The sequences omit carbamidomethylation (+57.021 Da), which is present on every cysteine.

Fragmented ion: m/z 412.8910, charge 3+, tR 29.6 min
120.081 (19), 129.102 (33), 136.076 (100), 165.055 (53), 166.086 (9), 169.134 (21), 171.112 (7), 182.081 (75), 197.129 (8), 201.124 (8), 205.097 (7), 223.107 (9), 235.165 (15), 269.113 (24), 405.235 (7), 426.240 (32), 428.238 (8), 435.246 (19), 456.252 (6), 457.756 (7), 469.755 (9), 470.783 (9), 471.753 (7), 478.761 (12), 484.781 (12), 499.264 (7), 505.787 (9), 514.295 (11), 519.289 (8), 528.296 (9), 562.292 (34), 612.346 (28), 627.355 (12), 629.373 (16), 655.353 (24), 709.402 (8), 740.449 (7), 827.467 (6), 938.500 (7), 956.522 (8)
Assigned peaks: 136.076 Y immonium, 182.081 y1, 562.292 y10^2, 426.240 b8-H2O^2, 612.346 b6, 269.113 y2, 435.246 b8^2, 484.781 b9^2, 528.296 b10^2, 519.289 b10-H2O^2, 171.112 b2
Match: LGRGLDKEVSY
Confidence: 0.99
Modifications: none | Monoisotopic mass: 1235.6510 Da | Error: +0.1 ppm | Explained intensity: 49% | Cleavages seen: 6 of 10 | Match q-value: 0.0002 | From protein: Insulin receptor substrate 4 (IRS4, O14654) | Protein positions: 837-847 | Species: Homo sapiens | Measured neutral mass: 1235.651 Da | Order not fixed by the main ion series: R3-D6, K7-E8

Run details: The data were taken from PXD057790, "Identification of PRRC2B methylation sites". The sample originates from Homo sapiens. The study asks whether arginines in the RG-rich regions of the human RNA-binding protein PRRC2B are methylated. HA-tagged PRRC2B was immunoprecipitated from transfected HEK 293T cells, digested with chymotrypsin and analysed by LC-MS/MS to map methylated arginines. The sample was digested using chymotrypsin. MS/MS on Q Exactive, fragmentation by HCD.